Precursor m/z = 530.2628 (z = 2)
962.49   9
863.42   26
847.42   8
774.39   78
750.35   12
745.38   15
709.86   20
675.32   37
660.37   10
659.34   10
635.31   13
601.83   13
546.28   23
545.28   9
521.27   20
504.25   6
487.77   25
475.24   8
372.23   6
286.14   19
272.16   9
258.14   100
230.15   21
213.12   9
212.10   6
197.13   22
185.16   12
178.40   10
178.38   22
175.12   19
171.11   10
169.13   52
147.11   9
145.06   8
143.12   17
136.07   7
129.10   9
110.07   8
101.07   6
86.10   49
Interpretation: [Carbamidomethyl]-DIVEAHYR (45%) or D[Carbamidomethyl]IVEAHYR (20%) or other (35%)
Positional isomers that this scan does not fully resolve.
Peak assignments, assuming the first: imm. L/I 86.10, imm. H 110.07, imm. Y 136.07, a1 145.06, y1 175.12, a2 258.14, b2 286.14, y3 475.24, y4 546.28, y5 675.32, y6 774.39

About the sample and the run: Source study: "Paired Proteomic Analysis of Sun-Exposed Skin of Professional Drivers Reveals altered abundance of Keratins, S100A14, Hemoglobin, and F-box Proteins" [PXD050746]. The sample was sourced from Homo sapiens. Sample details: material: facial skin (microdermabrasion sample). Cleaved with trypsin. Recorded with HCD fragmentation (instrument: Orbitrap Fusion Lumos).